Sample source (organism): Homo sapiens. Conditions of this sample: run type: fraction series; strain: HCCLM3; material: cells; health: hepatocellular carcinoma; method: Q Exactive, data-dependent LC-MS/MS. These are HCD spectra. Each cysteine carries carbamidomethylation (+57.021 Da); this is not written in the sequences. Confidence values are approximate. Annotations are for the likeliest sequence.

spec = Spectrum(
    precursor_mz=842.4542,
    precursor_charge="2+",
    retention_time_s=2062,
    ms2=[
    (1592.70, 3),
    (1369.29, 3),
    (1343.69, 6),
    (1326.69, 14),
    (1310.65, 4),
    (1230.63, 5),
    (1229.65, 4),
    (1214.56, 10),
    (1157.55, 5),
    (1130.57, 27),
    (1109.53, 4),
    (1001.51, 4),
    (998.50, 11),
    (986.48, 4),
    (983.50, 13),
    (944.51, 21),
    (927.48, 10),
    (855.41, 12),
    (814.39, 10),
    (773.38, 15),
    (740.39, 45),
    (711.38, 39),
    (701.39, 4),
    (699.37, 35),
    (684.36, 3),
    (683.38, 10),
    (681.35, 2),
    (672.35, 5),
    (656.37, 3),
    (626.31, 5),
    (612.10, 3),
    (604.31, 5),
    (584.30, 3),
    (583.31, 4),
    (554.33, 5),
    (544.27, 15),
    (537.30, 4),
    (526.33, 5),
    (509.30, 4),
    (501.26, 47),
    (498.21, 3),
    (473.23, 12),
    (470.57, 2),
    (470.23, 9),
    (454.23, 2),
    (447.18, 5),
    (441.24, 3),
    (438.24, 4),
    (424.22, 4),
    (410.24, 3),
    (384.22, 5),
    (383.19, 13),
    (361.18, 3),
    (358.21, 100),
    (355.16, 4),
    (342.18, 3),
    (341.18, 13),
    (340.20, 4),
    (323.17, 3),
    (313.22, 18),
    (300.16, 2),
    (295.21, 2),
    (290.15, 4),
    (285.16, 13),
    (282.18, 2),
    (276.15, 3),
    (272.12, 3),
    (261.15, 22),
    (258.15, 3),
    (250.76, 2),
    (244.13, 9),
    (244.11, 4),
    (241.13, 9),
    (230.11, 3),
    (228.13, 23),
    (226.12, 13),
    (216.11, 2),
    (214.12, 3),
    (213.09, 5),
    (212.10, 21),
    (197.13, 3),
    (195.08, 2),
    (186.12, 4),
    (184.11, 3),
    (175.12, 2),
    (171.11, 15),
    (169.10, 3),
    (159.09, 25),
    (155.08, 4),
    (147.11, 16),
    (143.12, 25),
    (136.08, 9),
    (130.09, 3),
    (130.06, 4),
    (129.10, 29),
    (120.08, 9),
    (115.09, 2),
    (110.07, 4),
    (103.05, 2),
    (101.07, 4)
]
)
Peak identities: {"Imm-F": 120.08, "y1-H2O": 129.10, "y1-NH3": 130.09, "a2": 143.12, "y1": 147.11, "b2": 171.11, "int(PN-CO)": 184.11, "int(NV-CO)": 186.12, "int(PV)": 197.13, "int(PN)": 212.10, "int(DP)": 213.09, "int(NV)": 214.12, "b3": 228.13, "y2-NH3": 244.13, "y2": 261.15, "int(GIN)": 285.16, "y3-H2O": 340.20, "y3-NH3": 341.18, "y3": 358.21, "int(NVF)": 361.18, "int(DPVA)": 383.19, "int(GINV)": 384.22, "b5-NH3": 438.24, "y4": 473.23, "a6": 526.33, "b6-NH3": 537.30, "y5": 544.27, "b6": 554.33, "y6-NH3": 626.31, "y12++": 672.35, "b7-H2O": 683.38, "b7-NH3": 684.36, "b7": 701.39, "y7": 740.39, "y8": 855.41, "b9-NH3": 927.48, "b9": 944.51, "y9": 983.50, "y10": 1130.57, "y11": 1229.65, "b13": 1326.69, "y12": 1343.69}
Interpretation: GLGINVFKDPVADPNK
P(correct): 0.99
Also possible: none close
Modified residues: none; Precursor error: -3.2 ppm; Intensity explained: 59%; Backbone bonds with an ion: 13 of 15; Protein match: Nicotinamide phosphoribosyltransferase (NAMPT, P43490); Species: Homo sapiens; Neutral mass: 1682.894 Da